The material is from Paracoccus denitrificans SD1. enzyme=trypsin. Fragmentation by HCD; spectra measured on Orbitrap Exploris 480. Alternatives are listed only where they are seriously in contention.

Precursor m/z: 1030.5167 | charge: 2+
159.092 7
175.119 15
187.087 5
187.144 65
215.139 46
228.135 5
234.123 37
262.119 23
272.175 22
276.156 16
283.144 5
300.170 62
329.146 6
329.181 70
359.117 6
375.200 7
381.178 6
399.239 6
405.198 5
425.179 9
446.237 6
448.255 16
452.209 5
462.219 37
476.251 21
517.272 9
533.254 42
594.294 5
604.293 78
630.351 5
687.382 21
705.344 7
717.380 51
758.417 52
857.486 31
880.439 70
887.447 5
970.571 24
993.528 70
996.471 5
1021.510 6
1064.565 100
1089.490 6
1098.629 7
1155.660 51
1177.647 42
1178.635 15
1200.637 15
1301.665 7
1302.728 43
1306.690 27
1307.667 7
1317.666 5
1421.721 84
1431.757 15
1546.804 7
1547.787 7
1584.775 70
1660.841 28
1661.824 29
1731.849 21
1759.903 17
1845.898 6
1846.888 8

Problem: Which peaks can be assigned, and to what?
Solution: 276.156 (y(2) +EK), 405.198 (y(3) +E), 462.219 (y(4) +G), 533.254 (y(5) +A), 604.293 (y(6) +A), 717.380 (y(7) +I), 880.439 (y(8) +Y), 993.528 (y(9) +L), 1064.565 (y(10) +A), 1177.647 (y(11) +L), 1306.690 (y(12) +E), 1421.721 (y(13) +D), 1584.775 (y(14) +Y), 1731.849 (y(15) +F), 1845.898 (y(16) +N), 215.139 (b(2) +TL), 329.181 (b(3) +N), 476.251 (b(4) +F), 996.471 (b(8)), 187.144 (a(2)), 448.255 (a(4)), 1021.510 (precursor-H2O++), 228.135 (int(LN)), 234.123 (int(NF-CO)), 262.119 (int(NF)), 329.146 (int(AAGE)), 1846.888 (y(16) isotope)

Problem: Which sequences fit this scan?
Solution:
* TLNFYDELALYIAAGEEK (very high, 99%)
Likely interfering peptide: IWVNDEFGQLVAGLAAAER (2+), giving 175.119 (y(1)), 300.170 (b(2)), 375.200 (y(3)), 399.239 (b(3)), 446.237 (y(4)), 517.272 (y(5)), 687.382 (y(7)), 758.417 (y(8)), 857.486 (y(9)), 970.571 (y(10)), 1098.629 (y(11)), 1431.757 (y(14)), 1660.841 (y(16)), 1759.903 (y(17))